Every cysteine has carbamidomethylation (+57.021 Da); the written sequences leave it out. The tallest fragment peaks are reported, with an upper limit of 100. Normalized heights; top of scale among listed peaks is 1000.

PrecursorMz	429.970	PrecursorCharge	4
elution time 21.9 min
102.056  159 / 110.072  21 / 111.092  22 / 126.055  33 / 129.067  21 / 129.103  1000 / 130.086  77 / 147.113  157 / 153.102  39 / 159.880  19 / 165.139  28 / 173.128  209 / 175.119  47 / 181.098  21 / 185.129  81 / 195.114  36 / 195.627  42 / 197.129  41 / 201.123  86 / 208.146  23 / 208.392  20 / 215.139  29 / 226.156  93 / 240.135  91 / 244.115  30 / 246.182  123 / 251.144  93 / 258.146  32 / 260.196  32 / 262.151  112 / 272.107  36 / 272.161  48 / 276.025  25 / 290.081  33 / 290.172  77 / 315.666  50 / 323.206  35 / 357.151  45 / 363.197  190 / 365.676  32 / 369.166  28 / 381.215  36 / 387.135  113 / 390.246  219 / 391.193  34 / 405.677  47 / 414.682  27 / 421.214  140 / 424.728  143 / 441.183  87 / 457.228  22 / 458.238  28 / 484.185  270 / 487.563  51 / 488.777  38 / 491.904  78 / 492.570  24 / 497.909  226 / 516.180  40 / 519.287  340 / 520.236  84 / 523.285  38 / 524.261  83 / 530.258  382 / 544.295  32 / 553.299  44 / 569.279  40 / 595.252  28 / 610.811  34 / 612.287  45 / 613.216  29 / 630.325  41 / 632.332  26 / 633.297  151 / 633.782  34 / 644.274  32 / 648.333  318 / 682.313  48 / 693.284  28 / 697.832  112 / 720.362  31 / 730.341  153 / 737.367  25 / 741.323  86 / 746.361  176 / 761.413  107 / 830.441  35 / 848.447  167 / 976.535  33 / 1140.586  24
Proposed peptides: unknown
Precursor neutral mass: 1715.851 Da

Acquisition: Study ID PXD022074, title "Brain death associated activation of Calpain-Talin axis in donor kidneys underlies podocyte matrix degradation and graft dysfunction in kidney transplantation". The specimen is from Homo sapiens. The sample: run type: fraction series; material: kidney cortex biopsy, pooled; fraction: gel slice 19. Digestion was done with trypsin. Run on Q Exactive HF.